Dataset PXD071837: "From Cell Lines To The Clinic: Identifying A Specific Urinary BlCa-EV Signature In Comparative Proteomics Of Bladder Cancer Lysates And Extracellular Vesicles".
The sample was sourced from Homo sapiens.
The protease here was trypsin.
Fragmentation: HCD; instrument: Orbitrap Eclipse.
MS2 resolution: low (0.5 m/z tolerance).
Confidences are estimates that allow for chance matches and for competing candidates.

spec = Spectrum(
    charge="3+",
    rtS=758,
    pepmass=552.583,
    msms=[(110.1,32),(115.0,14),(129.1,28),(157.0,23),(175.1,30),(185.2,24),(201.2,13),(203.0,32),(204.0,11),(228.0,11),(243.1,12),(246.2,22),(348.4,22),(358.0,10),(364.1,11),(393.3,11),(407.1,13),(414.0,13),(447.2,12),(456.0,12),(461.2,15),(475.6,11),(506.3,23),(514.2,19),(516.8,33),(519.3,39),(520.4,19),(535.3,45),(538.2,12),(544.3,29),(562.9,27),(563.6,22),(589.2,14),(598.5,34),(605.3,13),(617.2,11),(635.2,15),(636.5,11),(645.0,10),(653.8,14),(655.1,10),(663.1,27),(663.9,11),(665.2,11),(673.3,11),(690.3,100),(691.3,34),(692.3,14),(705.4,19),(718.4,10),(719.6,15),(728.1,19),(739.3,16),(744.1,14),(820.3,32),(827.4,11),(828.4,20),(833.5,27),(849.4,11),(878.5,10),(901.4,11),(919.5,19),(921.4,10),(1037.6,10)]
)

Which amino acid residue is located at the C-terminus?
Lysine, symbol K.

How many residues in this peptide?
Peptide length = 15 residues.

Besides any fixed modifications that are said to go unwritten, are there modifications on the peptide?
Yes. Modification entry: carbamidomethylation on C12.

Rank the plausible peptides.
SDEEASPLHPAC[Carbamidomethyl]SQK
Posterior probability: 0.99

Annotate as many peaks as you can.
- 690.3: y6
- 827.4: y7
- 1037.6: y9
- 519.3: y9^2
- 562.9: y10^2
- 598.5: y11^2
- 663.1: y12^2
- 203.0: b2
- 461.2: b4
- 129.1: y1-H2O
- 673.3: y6-NH3
- 514.2: b5-H2O
- 175.1: a2
- 110.1: imm(H)

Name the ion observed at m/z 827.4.
Ion: y7. m/z: 827.4. Corresponds to the last 7 residues (HPACSQK), charge 1+.

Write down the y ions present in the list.
y6, y7, y9, y10, y11 and y12.